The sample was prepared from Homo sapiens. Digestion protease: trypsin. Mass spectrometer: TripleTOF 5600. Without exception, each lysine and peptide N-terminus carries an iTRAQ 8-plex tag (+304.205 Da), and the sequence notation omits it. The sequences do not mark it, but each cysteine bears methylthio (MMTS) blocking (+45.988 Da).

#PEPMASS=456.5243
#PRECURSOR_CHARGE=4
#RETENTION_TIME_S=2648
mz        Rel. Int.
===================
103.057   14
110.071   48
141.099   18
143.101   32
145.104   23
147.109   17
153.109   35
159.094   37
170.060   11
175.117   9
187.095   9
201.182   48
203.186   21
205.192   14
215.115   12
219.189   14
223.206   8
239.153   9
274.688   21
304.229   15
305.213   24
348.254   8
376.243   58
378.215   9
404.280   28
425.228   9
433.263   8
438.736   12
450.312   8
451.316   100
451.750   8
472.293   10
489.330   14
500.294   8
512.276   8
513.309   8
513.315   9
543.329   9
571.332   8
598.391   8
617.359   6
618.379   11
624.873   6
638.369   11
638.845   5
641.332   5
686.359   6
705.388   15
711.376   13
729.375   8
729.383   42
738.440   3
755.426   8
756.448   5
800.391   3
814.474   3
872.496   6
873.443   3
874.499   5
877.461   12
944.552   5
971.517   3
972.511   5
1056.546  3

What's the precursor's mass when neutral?
Evaluating 4 × (m/z − 1.00728) gives 1822.068 Da.

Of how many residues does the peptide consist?
Residue count: 10.

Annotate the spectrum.
451.316 [y1 +K] | 274.688 [y2²⁺ +P] | 617.359 [y8²⁺] | 404.280 [b1 +V] | 705.388 [b3 +WD] | 638.369 [b8²⁺] | 500.294 [VRPF internal] | 159.094 [imm W] | 305.213 [whole tag]

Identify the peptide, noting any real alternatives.
VWDVRPFAPK (0.95)

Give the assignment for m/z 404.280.
m/z 404.280 is labelled b1, which refers to the first residue (V), charge 1+.